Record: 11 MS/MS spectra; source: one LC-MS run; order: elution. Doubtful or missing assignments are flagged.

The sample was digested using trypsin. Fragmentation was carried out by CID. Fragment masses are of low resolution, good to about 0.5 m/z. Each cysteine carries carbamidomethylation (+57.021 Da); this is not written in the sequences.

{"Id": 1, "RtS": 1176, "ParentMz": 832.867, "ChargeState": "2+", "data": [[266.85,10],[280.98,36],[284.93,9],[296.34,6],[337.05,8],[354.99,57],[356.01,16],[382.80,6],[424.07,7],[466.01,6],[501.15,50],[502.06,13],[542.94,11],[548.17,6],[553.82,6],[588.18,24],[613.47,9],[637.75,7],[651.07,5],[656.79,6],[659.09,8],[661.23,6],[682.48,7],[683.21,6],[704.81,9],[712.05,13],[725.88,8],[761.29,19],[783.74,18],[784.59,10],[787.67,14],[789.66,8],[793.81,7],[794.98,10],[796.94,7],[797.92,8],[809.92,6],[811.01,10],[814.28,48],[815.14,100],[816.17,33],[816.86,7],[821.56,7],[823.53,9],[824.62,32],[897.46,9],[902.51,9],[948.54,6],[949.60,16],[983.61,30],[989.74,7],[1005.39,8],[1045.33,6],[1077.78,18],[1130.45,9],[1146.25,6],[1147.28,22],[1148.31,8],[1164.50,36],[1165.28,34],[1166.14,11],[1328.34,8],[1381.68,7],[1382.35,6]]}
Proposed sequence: QGVSESESDSASPEQK
Posterior probability: 90%
Other contenders: nothing close
Annotation:
948.54  y9
1164.50  y11
284.93  b3
354.99  b4-NH3
501.15  y4 or b5
588.18  b6 or y5
1147.28  b12-NH3 or y11-NH3
824.62  p-NH3++
356.01  b4-NH3 isotope

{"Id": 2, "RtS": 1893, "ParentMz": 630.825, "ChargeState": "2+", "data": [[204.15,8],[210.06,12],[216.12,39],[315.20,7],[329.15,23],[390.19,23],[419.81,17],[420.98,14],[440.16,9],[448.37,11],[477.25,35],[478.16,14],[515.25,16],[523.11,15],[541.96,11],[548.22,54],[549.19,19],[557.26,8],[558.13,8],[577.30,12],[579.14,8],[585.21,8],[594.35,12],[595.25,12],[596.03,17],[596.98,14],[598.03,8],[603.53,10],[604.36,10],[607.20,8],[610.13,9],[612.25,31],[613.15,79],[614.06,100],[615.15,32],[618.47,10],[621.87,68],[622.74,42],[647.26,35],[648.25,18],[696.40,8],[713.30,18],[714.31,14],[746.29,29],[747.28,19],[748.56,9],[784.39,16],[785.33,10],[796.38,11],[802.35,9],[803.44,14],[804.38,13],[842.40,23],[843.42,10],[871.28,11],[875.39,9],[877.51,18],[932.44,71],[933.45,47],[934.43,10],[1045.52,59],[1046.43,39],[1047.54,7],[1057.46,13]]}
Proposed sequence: SQIGEVVASGEGK
Posterior probability: 99%
Other contenders: nothing close
Annotation:
204.15  y2
390.19  y4
477.25  y5
548.22  y6
647.26  y7
746.29  y8
875.39  y9
932.44  y10
1045.52  y11
216.12  b2
329.15  b3
515.25  b5
713.30  b7
784.39  b8
871.28  b9
1057.46  b11
696.40  b7-NH3
621.87  p-H2O++
478.16  y5 isotope
549.19  y6 isotope
648.25  y7 isotope
785.33  b8 isotope
933.45  y10 isotope
1046.43  y11 isotope

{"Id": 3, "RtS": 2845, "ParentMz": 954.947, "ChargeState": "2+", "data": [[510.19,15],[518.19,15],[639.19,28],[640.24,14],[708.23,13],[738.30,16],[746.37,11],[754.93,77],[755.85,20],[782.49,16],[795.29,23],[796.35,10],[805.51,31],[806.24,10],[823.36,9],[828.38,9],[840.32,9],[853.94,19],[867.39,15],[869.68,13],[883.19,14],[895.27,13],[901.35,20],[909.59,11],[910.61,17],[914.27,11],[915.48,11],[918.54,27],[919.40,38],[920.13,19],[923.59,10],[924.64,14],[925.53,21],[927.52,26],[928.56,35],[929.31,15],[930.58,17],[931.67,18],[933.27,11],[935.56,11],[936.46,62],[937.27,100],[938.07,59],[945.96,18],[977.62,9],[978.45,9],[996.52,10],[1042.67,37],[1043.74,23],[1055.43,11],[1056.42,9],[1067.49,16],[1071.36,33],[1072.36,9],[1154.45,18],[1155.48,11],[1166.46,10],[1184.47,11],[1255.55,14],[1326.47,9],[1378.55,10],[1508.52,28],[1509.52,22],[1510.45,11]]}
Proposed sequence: VAETPQESAEEVETYAR
Posterior probability: 99%
Other contenders: nothing close
Annotation:
510.19  y4
639.19  y5
867.39  y7
996.52  y8
1067.49  y9
1154.45  y10
1508.52  y13
754.93  y13++
805.51  y14++
1042.67  b10
895.27  b9-H2O
738.30  y6 or b7-NH3
945.96  p-H2O++
640.24  y5 isotope
1043.74  b10 isotope
1155.48  y10 isotope
1509.52  y13 isotope

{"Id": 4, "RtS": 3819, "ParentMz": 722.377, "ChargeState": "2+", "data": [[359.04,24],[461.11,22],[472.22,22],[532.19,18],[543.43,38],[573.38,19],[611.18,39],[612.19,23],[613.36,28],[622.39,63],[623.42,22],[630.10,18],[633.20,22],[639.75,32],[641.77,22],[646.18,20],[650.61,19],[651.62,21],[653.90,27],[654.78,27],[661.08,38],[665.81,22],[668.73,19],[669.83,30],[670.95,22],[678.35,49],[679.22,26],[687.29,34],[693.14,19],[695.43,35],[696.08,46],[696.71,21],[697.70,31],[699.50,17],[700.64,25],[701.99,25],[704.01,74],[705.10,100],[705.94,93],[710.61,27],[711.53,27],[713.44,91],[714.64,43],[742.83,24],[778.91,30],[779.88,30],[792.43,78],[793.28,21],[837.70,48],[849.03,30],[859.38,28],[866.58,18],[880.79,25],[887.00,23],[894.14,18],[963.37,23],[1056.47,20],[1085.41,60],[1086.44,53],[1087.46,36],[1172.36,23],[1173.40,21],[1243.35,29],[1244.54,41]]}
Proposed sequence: TVASPEDVIAGWAK
Posterior probability: 98%
Other contenders: nothing close
Annotation:
461.11  y4
532.19  y5
859.38  y8
1085.41  y10
543.43  y10++
1172.36  y11
622.39  y12++
359.04  b4
713.44  p-H2O++

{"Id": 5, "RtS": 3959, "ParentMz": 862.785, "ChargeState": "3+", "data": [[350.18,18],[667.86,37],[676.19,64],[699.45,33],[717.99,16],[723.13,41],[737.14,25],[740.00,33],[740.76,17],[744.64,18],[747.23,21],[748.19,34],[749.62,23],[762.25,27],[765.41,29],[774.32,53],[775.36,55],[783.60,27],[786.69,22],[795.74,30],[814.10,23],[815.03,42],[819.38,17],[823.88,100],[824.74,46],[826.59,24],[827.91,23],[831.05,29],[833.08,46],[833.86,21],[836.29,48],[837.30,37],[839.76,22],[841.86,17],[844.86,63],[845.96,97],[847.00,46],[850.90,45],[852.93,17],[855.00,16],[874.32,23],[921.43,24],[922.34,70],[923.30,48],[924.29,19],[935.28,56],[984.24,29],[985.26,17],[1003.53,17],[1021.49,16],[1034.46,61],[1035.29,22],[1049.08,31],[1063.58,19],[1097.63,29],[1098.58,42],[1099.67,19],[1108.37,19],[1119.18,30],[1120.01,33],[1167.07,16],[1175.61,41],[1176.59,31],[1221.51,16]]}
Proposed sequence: VHILTDGRDVLDGSSVGFVETLEK
Posterior probability: 90%
Other contenders: nothing close
Annotation:
922.34  y8
1021.49  y9
1108.37  y10
1119.18  y21++
1175.61  y22++
350.18  b3
667.86  b12++
740.00  b14++
783.60  b15++
833.08  b16++
935.28  b18++
1049.08  b20++
923.30  y8 isotope

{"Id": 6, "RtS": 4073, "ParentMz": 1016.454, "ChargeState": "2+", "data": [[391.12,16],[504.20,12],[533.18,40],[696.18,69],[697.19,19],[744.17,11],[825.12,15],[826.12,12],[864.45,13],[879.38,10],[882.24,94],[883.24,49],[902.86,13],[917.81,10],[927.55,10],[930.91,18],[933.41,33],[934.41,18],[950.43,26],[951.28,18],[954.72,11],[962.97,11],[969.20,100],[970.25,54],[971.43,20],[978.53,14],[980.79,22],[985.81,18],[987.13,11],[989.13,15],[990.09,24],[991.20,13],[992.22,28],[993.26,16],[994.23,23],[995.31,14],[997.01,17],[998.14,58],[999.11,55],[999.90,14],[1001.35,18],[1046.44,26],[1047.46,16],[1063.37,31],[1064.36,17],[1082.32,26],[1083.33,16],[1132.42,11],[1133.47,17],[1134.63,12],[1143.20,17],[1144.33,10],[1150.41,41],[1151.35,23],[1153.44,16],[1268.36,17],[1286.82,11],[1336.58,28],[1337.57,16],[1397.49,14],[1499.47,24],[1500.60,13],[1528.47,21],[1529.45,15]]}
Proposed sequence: NLYIMEDALSGEYGEDGR
Posterior probability: 99%
Other contenders: nothing close
Annotation:
533.18  y5
696.18  y6
825.12  y7
882.24  y8
969.20  y9
1082.32  y10
1153.44  y11
1268.36  y12
1397.49  y13
1528.47  y14
902.86  y16++
391.12  b3
504.20  b4
879.38  b7
1063.37  b9
1150.41  b10
1336.58  b12
1499.47  b13
1046.44  b9-NH3
1132.42  b10-H2O
1133.47  b10-NH3
950.43  b8 or y17-H2O++
697.19  y6 isotope
883.24  y8 isotope
970.25  y9 isotope
1047.46  b9-NH3 isotope
1083.33  y10 isotope
1134.63  b10-NH3 isotope
1151.35  b10 isotope
1337.57  b12 isotope
1500.60  b13 isotope
1529.45  y14 isotope

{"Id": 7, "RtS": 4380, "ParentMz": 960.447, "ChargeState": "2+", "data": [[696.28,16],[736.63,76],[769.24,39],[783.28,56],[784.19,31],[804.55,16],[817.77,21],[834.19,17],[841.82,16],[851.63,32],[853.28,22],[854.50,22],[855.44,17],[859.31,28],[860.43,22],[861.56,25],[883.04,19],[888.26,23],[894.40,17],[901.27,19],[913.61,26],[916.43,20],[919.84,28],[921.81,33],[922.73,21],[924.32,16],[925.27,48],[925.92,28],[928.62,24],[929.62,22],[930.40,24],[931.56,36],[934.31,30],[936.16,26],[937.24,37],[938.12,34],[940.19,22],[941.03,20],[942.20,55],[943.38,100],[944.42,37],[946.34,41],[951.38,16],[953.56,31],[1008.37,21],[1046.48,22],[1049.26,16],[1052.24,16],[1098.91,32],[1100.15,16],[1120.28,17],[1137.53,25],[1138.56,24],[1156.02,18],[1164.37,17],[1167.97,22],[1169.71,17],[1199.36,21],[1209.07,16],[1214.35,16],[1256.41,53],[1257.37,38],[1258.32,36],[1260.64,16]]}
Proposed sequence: YSNWIGFVAVSSDEMSK
Posterior probability: 90%
Other contenders: nothing close
Annotation:
696.28  y6
783.28  y7
953.56  y9
1199.36  y11
1256.41  y12
1137.53  b10
951.38  p-H2O++
784.19  y7 isotope
1257.37  y12 isotope

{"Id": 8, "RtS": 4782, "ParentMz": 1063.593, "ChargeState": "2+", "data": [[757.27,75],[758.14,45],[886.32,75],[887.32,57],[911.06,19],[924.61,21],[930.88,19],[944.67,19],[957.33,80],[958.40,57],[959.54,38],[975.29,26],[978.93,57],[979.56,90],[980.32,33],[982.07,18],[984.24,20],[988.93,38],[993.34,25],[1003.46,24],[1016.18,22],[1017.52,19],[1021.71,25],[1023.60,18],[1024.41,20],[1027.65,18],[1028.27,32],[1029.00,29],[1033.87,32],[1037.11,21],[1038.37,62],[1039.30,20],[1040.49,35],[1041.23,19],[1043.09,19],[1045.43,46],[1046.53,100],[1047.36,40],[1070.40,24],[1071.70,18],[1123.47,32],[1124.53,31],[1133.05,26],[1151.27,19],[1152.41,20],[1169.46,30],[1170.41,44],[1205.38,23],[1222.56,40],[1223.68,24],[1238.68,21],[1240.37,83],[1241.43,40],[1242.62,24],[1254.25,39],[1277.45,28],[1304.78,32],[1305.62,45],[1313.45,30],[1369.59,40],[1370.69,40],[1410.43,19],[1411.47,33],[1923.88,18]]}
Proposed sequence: TAQVSASLQAVLAEPETLIGK
Posterior probability: 90%
Other contenders: nothing close
Annotation:
757.27  y7
1070.40  y10
1369.59  b14
1038.37  b11-H2O
1222.56  b13-H2O
886.32  y8 or b9
957.33  y9 or b10
1152.41  b12-NH3 or y11-NH3
1169.46  b12 or y11
1240.37  y12 or b13
758.14  y7 isotope
1039.30  b11-H2O isotope
1223.68  b13-H2O isotope
1370.69  b14 isotope

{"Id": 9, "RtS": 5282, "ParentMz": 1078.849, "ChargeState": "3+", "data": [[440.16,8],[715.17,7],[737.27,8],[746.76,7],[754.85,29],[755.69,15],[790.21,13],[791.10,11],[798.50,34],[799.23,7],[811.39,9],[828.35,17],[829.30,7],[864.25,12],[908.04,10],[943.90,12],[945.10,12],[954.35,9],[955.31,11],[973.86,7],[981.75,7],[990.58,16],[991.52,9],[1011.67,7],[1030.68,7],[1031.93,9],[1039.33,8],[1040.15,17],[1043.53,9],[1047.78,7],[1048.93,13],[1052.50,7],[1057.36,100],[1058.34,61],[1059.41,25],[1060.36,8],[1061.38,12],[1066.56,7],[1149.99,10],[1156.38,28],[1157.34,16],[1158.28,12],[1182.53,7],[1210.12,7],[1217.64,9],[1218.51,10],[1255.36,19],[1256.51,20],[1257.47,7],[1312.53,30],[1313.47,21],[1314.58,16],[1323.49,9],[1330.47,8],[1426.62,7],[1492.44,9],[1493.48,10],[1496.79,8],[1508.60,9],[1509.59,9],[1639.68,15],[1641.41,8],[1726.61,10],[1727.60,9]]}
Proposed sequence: NVDNFFAENEQLAFSPGVVVPGIYYSDDK
Posterior probability: 90%
Other contenders: nothing close
Annotation:
790.21  y6
1057.36  y9
1156.38  y10
1508.60  y14
754.85  y14++
798.50  y15++
1149.99  y21++
1323.49  y24++
737.27  b6
1492.44  b13
1639.68  b14
1726.61  b15
864.25  b15++
990.58  b18++
1040.15  b19++
1039.33  y9-H2O
811.39  b14-H2O++
1058.34  y9 isotope
1157.34  y10 isotope
1493.48  b13 isotope
1509.59  y14 isotope
1727.60  b15 isotope

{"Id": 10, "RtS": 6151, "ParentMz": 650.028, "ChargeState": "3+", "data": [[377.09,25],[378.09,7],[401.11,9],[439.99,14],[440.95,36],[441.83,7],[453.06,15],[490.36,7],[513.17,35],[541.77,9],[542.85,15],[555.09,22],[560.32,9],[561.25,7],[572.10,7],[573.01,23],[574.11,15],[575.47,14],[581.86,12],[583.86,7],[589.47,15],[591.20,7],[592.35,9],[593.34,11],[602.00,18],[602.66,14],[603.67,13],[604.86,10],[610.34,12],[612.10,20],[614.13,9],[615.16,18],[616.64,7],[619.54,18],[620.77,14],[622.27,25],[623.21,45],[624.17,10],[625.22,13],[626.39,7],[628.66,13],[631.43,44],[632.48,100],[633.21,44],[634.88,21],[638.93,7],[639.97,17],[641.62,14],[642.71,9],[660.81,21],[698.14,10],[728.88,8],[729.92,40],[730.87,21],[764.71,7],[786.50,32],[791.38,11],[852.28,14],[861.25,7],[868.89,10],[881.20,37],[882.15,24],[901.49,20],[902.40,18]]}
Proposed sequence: VLMENLAIEAFQVLMVK
Posterior probability: 90%
Other contenders: nothing close
Annotation:
377.09  y3
490.36  y4
542.85  b10++
729.92  b13++
786.50  b14++
852.28  b15++
901.49  b16++
589.47  y5 or y10++
378.09  y3 isotope

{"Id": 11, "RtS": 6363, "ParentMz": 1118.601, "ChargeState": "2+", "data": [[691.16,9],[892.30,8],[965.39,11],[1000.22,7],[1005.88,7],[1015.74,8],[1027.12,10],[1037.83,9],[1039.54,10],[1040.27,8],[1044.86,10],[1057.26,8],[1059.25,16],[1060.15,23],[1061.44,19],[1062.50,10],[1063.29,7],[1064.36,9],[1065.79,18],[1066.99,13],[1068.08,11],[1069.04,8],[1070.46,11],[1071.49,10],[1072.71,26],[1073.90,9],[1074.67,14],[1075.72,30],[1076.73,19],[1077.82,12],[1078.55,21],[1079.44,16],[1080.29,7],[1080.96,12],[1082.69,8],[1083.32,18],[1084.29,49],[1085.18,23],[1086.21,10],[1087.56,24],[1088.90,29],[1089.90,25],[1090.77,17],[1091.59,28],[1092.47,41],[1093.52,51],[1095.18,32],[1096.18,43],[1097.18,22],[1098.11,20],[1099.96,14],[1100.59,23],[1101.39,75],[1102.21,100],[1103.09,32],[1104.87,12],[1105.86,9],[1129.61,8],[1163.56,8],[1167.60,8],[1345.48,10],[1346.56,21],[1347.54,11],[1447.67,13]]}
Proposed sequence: (pyro)-QPVGVVGAVTPWNFPLAMITR
Posterior probability: 65%
Other contenders: nothing close
Annotation: none